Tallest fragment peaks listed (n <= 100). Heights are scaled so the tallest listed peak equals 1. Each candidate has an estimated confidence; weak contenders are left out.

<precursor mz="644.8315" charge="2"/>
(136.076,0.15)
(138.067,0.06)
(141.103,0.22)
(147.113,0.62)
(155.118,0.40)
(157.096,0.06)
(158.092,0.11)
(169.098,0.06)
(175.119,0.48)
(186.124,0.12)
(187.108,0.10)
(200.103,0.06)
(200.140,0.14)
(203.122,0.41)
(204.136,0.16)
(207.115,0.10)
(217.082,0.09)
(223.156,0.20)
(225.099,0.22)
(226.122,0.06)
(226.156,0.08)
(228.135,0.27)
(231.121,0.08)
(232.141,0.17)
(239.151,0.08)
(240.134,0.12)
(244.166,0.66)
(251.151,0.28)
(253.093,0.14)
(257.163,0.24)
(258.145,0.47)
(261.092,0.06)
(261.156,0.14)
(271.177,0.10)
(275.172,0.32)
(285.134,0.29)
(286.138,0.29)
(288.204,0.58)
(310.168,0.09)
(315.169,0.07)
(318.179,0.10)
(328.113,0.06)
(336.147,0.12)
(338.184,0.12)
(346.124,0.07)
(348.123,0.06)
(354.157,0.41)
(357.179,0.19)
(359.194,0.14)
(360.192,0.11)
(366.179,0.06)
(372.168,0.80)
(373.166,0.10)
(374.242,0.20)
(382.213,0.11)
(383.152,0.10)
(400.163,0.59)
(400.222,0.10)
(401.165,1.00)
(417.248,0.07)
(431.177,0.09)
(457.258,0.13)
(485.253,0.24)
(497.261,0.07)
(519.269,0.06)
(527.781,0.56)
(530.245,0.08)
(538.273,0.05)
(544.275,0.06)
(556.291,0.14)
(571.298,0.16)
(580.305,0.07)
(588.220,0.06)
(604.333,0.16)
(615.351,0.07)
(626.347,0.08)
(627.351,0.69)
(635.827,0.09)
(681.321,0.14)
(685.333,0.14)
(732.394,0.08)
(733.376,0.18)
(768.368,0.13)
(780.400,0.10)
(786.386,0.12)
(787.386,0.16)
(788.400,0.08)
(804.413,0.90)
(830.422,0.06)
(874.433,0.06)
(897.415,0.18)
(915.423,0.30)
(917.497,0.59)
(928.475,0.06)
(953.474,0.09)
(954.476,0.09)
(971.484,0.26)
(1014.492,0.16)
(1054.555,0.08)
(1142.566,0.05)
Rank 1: FSHLAETEVQK (confident, 99%)
PTMs: none | Elemental formula: C57H89N15O19 | Calculated mass: 1287.6459 Da | Precursor mass error: +2.0 ppm | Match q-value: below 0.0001 | Taxon: Bombyx mori | Neutral mass: 1287.648 Da | Stretches of unproven order: none
What each peak is:
147.113: y1+
275.172: y2+
374.242: y3+
604.333: y5+
733.376: y6+
804.413: y7+
917.497: y8+
1054.555: y9+
527.781: y9++
571.298: y10++
372.168: b3+
485.253: b4+
556.291: b5+
685.333: b6+
786.386: b7+
915.423: b8+
1014.492: b9+
257.163: y2-H2O+
258.145: y2-NH3+
787.386: y7-NH3+
519.269: y9-NH3++
354.157: b3-H2O+
538.273: b5-H2O+
768.368: b7-H2O+
897.415: b8-H2O+
207.115: a2+
457.258: a4+
635.827: prec-H2O++
338.184: int(SHL)
357.179: int(EVQ)
431.177: int(AETE)

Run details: Species: Bombyx mori. Experimental condition: material: whole animal; time: pupa, day 3 post-pupation; stage: pupa. The digest was prepared with trypsin. Instrument: Orbitrap Exploris 480, HCD.